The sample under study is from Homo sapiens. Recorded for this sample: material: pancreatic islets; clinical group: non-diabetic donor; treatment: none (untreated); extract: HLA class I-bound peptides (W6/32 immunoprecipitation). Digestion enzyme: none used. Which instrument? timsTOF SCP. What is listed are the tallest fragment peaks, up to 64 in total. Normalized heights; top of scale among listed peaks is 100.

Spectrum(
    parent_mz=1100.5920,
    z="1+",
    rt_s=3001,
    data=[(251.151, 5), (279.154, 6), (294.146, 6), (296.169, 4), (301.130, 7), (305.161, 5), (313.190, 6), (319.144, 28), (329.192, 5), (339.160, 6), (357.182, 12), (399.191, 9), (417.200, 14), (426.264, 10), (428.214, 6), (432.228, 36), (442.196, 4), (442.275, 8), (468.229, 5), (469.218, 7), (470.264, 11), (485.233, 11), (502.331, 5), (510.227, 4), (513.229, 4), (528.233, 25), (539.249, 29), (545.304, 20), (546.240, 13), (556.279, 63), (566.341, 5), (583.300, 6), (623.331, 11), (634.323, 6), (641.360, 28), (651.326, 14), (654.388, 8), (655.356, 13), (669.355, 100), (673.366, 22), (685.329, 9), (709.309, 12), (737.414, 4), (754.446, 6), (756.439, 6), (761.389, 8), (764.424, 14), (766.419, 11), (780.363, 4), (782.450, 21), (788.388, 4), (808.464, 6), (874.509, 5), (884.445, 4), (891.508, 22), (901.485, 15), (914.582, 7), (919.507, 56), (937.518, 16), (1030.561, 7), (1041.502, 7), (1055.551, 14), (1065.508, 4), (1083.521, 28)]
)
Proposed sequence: AQLDQLLHY
Certainty: 99%
Mods: none; Monoisotopic mass: 1099.5662 Da; Residues the ladder does not order: A1-Q2
Ions assigned:
319.144: y(2)
432.228: y(3)
545.304: y(4)
673.366: y(5)
788.388: y(6)
901.485: y(7)
313.190: b(3)
428.214: b(4)
556.279: b(5)
669.355: b(6)
782.450: b(7)
919.507: b(8)
301.130: y(2)-18
884.445: y(7)-17
539.249: b(5)-17
764.424: b(7)-18
641.360: a(6)
754.446: a(7)
891.508: a(8)
251.151: internal-LH
357.182: internal-QLD
470.264: internal-LDQL
485.233: internal-QLDQ